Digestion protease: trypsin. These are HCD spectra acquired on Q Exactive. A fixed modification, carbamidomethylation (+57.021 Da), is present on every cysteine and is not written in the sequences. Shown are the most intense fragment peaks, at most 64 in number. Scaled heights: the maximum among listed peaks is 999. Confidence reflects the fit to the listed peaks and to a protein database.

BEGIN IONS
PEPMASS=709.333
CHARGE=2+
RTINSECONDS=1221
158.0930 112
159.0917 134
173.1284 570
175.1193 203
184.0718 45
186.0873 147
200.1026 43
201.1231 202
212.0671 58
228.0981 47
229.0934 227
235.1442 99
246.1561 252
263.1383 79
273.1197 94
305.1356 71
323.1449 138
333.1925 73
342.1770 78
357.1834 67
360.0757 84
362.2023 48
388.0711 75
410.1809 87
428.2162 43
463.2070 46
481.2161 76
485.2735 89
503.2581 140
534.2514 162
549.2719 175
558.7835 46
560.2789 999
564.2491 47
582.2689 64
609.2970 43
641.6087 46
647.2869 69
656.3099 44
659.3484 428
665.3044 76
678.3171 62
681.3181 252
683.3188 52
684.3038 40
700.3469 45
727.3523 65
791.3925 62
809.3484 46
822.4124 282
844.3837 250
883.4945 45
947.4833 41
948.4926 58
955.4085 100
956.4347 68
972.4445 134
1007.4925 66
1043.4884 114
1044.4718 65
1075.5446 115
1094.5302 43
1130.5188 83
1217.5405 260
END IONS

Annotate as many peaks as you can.
a2 = 173.1284, b2 = 201.1231, y3 = 362.2023, b5-H2O = 428.2162, y5 = 534.2514, y6 = 681.3181, y7 = 844.3837, y8-NH3 = 955.4085, y8 = 972.4445, y9 = 1043.4884, y10 = 1130.5188, y11 = 1217.5405

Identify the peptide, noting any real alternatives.
1. SISSAQYFGDQSK - 99%

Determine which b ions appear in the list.
b2.